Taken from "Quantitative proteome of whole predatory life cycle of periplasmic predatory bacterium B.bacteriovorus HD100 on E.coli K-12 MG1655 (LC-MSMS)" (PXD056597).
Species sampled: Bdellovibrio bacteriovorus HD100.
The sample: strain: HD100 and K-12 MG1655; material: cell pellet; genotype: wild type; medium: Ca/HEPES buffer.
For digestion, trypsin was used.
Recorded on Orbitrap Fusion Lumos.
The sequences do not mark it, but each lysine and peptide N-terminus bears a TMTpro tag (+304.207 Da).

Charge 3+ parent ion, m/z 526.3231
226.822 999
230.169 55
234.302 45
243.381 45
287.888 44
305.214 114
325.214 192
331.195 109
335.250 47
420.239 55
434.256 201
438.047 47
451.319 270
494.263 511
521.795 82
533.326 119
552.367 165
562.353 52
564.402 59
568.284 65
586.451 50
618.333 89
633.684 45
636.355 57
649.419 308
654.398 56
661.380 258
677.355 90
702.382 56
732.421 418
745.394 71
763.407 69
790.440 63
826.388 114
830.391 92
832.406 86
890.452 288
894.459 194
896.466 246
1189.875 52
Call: EVQAPVPTK
Conf.: 99%
Elemental formula: C59[13C]14H123N13[15N]4O20
Calculated mass: 1575.9481 Da
Error: -0.4 ppm
Matched intensity: 34%
Backbone bonds with an ion: 7 of 8
Observed mass: 1575.947 Da
Annotation:
whole tag 305.214
y3^2+ 325.214
b1 434.256
y1 451.319
b2 533.326
y2 552.367
y3 649.419
b3 661.380
b4 732.421